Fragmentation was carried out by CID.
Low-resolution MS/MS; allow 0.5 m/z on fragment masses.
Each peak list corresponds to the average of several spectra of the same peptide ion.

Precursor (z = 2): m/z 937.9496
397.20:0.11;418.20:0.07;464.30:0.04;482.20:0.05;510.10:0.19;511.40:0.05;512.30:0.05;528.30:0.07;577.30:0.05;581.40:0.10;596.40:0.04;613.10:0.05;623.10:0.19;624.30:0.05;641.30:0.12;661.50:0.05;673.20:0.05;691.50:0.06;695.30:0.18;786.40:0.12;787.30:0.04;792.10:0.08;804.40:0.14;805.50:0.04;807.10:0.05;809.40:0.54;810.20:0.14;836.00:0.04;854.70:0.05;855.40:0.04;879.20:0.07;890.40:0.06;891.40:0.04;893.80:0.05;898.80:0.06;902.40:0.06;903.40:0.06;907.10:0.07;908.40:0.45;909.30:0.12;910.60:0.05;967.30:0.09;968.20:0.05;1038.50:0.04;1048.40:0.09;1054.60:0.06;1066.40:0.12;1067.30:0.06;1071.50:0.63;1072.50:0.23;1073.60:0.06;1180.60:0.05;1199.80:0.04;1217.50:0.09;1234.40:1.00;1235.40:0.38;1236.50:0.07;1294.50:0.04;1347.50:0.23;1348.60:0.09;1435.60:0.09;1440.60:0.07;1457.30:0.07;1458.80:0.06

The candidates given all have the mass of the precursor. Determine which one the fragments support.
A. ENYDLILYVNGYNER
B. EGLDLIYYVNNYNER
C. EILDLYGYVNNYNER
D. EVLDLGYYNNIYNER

Select B (EGLDLIYYVNNYNER).

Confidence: 99%
Annotated peaks:
ion	m/z
y9	1234.40
y8	1071.50
y6	809.40
y7	908.40
y9 isotope	1235.40
y8 isotope	1072.50
y10	1347.50
b5-18	510.10
y5	695.30
b7	804.40
b7-18	786.40
b9	1066.40
b6	641.30
y7 isotope	909.30
b4-18	397.20
y4	581.40
b9-18	1048.40
y9-17	1217.50
y10 isotope	1348.60
y3	418.20
b12-17	1440.60
b5	528.30
y7-18	890.40
b9 isotope	1067.30
b10	1180.60
b7 isotope	805.50
a9	1038.50
b7-18 isotope	787.30
b11	1294.50